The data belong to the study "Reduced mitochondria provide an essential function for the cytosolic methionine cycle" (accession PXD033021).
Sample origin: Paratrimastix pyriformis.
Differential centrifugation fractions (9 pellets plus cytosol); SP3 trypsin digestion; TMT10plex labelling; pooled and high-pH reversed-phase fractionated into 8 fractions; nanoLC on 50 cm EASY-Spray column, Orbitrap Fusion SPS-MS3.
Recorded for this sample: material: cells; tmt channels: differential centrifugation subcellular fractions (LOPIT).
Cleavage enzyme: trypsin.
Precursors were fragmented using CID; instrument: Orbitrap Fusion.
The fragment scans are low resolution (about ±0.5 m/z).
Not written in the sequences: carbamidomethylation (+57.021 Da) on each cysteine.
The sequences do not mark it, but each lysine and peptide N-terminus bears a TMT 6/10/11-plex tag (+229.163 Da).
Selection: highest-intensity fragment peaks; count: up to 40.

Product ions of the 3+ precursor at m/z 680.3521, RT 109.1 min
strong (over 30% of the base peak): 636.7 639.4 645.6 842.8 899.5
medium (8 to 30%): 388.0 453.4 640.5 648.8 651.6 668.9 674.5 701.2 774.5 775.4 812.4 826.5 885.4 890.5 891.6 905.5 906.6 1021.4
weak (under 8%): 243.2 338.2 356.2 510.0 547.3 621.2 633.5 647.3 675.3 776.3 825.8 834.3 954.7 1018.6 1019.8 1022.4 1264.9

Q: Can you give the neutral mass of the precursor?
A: 2038.034 Da, calculated as (m/z − 1.00728) × 3.

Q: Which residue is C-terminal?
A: Serine, written S.

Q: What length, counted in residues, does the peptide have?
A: The peptide has 16 residues.

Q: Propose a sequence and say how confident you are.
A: FVAQVMIMNHPGEIHS, 0.99

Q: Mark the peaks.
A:
356.2  y3
453.4  b6++
547.3  b3
621.2  y6-H2O
633.5  y11++
639.4  y6
640.5  y6 isotope
645.6  b15+++
647.3  a4
701.2  b10++
774.5  b5
775.4  b5 isotope
842.8  b13++
899.5  b14++
905.5  b6
906.6  b6 isotope
1018.6  b7
1021.4  y9
1022.4  y9 isotope

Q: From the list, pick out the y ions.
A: y3, y6, y9 and y11.

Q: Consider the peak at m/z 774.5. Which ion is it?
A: Ion: b5. m/z: 774.5. Corresponds to the first 5 residues (FVAQV), charge 1+.

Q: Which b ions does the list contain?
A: b3, b5, b6, b7, b10, b13, b14 and b15.